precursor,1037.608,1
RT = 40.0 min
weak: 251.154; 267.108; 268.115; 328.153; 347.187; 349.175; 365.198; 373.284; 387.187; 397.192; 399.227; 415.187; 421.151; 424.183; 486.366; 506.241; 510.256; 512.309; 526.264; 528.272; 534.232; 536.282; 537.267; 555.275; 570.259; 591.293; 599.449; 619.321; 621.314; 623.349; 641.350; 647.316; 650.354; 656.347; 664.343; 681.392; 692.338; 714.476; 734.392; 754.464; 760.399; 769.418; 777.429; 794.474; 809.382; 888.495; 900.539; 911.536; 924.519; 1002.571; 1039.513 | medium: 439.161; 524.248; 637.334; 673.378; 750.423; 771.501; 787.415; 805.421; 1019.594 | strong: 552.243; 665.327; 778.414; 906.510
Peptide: HEGDIILKI
Conf.: near certain, 99%
PTMs: none
Molecular formula: C47H80N12O14
Calculated monoisotopic mass: 1036.5917 Da
Intensity explained: 73%
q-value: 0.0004
Species: Homo sapiens
Observed mass: 1036.601 Da
Stretches of unproven order: none
Assigned peaks: 665.327 b(6) | 778.414 b(7) | 552.243 b(5) | 906.510 b(8) | 439.161 b(4) | 637.334 a(6) | 524.248 a(5) | 771.501 y(7) | 750.423 a(7) | 1019.594 parent-H2O | 599.449 y(5) | 534.232 b(5)-H2O | 647.316 b(6)-H2O | 415.187 int. EGDI | 900.539 y(8) | 267.108 b(2) | 399.227 int. GDII | 486.366 y(4) | 760.399 b(7)-H2O | 888.495 b(8)-H2O | 373.284 y(3) | 421.151 b(4)-H2O | 714.476 y(6) | 754.464 y(7)-NH3

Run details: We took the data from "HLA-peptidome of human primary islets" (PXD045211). The specimen is from Homo sapiens. The study asks how interferon-alpha changes the HLA class I peptide repertoire presented by pancreatic beta cells, relevant to type 1 diabetes. This dataset holds the validation arm: HLA-I-bound peptides eluted from untreated primary human islet preparations from two non-diabetic donors, each injected twice. Sample details: material: pancreatic islets; clinical group: non-diabetic donor; treatment: none (untreated); extract: HLA class I-bound peptides (W6/32 immunoprecipitation). Undigested sample; no protease applied. The mass spectrometer used for acquisition was timsTOF SCP.